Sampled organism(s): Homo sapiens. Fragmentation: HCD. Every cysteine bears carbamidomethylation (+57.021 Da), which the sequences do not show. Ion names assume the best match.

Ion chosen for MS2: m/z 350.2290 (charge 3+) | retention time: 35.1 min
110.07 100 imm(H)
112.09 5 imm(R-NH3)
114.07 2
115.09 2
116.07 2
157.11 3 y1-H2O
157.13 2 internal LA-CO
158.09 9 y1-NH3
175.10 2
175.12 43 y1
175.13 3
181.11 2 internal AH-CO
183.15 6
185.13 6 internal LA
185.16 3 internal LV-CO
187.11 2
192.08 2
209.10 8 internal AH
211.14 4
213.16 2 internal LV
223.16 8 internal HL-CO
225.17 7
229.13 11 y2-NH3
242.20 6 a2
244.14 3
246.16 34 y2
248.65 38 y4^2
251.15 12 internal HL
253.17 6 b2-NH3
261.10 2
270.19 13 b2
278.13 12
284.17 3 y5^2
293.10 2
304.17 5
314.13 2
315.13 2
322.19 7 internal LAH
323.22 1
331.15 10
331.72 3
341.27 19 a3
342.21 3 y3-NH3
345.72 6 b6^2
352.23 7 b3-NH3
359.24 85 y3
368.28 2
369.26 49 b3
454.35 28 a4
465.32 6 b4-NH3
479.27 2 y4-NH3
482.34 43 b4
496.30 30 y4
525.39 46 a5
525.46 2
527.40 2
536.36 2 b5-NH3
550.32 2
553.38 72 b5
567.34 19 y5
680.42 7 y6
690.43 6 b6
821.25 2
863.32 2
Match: RLVLAHLAR 99%
Calculated monoisotopic mass: 1047.6665 Da
Error: -1.3 ppm
Neutral mass: 1047.665 Da
Order not shown by the fragments: R1-L2